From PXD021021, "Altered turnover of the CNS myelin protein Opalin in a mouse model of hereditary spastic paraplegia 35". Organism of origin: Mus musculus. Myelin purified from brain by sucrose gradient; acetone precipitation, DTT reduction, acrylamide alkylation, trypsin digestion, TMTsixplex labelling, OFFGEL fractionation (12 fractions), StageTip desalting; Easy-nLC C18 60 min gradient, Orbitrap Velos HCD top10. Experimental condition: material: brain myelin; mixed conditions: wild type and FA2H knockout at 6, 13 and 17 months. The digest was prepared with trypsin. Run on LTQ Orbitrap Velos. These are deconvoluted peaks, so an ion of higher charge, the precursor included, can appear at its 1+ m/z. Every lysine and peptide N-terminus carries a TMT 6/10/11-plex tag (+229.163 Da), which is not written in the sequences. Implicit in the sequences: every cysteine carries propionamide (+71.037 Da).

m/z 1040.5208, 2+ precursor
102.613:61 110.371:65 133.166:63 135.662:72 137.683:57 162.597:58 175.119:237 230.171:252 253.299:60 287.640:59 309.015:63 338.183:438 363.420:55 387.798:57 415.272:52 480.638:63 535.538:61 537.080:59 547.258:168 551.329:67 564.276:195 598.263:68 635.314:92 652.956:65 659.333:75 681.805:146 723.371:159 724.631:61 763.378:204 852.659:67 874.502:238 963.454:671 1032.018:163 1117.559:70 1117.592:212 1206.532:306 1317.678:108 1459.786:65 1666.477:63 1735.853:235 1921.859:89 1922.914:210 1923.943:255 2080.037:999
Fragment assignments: 175.119 y1, 230.171 tag ion, 338.183 y2, 547.258 y4-17, 564.276 y4, 635.314 y5, 659.333 b8^2, 723.371 b9^2, 763.378 y6, 874.502 b4, 963.454 y8, 1032.018 prec-17^2, 1117.592 b6, 1206.532 y10, 1317.678 b8, 1735.853 y13, 2080.037 prec
Likeliest peptide: N[Deamidated]GKDQDAEQAPEYR
ID confidence: near certain, 99%
PTMs: deamidation on N1
Elemental formula: C82[13C]8H140N22[15N]2O32
Mass error: -0.2 ppm
Explained intensity: 69%
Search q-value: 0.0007
Source protein: Myelin-oligodendrocyte glycoprotein (Mog, Q61885)
Residues: 81-94
Neutral mass: 2079.027 Da
Residues the ladder does not order: G2-D4, Q5-D6, A7-E8, P11-E12